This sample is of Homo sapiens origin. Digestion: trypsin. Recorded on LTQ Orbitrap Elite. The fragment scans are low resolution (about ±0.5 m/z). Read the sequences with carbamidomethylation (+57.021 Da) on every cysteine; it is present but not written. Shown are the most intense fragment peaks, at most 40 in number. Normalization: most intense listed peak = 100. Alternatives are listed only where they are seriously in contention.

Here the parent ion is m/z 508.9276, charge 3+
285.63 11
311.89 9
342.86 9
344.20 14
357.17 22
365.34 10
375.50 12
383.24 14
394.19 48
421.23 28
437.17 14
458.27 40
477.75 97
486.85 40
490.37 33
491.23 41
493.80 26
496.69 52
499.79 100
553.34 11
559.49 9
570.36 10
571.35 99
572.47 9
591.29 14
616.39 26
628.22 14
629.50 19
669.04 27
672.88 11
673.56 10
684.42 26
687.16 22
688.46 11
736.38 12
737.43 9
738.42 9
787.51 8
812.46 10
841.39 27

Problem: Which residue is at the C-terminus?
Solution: R, that is, arginine.

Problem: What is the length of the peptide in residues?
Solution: Number of residues: 13.

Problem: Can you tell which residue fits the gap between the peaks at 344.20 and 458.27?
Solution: Subtraction gives 114.07, which matches the residue mass of asparagine (N) (114.04).

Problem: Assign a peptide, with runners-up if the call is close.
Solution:
1) HSSLAGCQIINYR(+6.02) (firm, 99%)

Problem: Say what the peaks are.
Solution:
y2 344.20
y3 458.27
y4 571.35
y5 684.42
y5²⁺ 342.86
y6 812.46
y7²⁺ 486.85
b6 553.34
b7²⁺ 357.17
b8 841.39
b8²⁺ 421.23
b9²⁺ 477.75
b11²⁺ 591.29
b12²⁺ 672.88
y4 13C 572.47

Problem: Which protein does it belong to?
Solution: Clathrin heavy chain 1 (CLTC, Q00610), residues 145 to 157.

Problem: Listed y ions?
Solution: y2, y3, y4, y5, y6 and y7.

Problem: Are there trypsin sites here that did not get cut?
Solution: There are none.

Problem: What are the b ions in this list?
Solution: b6, b7, b8, b9, b11 and b12.